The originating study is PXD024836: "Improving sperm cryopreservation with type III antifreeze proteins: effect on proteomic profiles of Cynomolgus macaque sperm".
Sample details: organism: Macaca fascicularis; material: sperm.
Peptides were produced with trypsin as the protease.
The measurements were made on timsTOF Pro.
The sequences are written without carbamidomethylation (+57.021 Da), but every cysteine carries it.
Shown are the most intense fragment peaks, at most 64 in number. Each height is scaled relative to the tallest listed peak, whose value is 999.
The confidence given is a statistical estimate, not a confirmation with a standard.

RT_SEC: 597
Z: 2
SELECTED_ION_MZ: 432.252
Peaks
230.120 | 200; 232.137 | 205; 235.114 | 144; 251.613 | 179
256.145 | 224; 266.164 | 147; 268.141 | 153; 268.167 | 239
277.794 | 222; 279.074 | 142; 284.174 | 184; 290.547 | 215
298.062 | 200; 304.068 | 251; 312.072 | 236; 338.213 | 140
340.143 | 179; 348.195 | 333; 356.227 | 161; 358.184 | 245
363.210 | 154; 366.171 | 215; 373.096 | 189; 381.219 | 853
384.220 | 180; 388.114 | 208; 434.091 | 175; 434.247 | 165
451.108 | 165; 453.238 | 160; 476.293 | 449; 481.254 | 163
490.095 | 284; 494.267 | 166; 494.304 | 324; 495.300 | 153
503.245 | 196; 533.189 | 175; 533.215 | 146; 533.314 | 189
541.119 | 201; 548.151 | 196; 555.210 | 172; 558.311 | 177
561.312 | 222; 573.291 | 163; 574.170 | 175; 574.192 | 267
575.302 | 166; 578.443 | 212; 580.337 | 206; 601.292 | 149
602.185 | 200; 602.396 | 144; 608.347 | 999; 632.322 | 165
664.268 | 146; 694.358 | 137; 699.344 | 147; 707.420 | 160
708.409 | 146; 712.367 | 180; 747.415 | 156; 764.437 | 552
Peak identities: y2 at 284.174 | y3 at 381.219 | y4 at 494.304 | y5 at 608.347 | y6 at 707.420 | y7 at 764.437 | b6 at 580.337 | y3-H2O at 363.210 | y4-H2O at 476.293 | y7-NH3 at 747.415 | internal GVNL at 384.220
Shortlist:
1) VGVNLPHK (prob. 99%)
Mods: none
Monoisotopic mass: 862.5025 Da
Intensity explained: 30%
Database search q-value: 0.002
Stretches of unproven order: H7-K8